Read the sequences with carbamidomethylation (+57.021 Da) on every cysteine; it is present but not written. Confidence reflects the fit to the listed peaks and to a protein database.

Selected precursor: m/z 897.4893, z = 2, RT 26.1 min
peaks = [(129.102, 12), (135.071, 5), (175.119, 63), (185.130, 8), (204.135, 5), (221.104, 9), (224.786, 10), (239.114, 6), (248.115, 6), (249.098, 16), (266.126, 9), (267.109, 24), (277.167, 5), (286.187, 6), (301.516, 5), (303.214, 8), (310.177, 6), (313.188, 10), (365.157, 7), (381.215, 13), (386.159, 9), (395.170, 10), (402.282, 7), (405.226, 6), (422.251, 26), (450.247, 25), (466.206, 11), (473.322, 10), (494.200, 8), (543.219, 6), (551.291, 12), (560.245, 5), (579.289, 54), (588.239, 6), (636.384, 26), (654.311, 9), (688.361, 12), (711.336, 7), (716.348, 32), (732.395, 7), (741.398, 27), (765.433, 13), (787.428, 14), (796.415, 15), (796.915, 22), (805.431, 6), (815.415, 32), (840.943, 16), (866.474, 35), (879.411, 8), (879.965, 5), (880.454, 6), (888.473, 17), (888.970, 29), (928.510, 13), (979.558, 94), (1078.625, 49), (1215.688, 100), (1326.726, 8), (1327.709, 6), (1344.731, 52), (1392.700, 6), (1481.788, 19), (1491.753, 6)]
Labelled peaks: 175.119 y1; 303.214 y2; 402.282 y3; 473.322 y4; 636.384 y5; 765.433 y6; 866.474 y7; 979.558 y8; 1078.625 y9; 1215.688 y10; 1344.731 y11; 1481.788 y12; 741.398 y12^2; 805.431 y13^2; 840.943 y14^2; 185.130 b2; 313.188 b3; 450.247 b4; 579.289 b5; 716.348 b6; 815.415 b7; 928.510 b8; 1392.700 b12; 1491.753 b13; 286.187 y2-NH3; 1326.726 y11-H2O; 1327.709 y11-NH3; 732.395 y12-H2O^2; 796.415 y13-H2O^2; 796.915 y13-NH3^2; 422.251 a4; 551.291 a5; 787.428 a7; 888.473 prec-H2O^2; 888.970 prec-NH3^2; 239.114 internal HE-CO; 249.098 internal HE-H2O; 266.126 internal QH; 267.109 internal HE; 395.170 internal QHE; 466.206 internal AQHE
Best match: IAQHEHVLTEYAVKR (prob. 99%)
Mods: none | Error: +3.1 ppm | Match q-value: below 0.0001 | Observed mass: 1792.964 Da

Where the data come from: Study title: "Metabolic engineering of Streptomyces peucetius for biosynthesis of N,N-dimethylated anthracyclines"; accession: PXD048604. Sampled organism(s): Streptomyces peucetius subsp. caesius. The digest was prepared with trypsin. How were the spectra acquired? On Q Exactive HF, using HCD.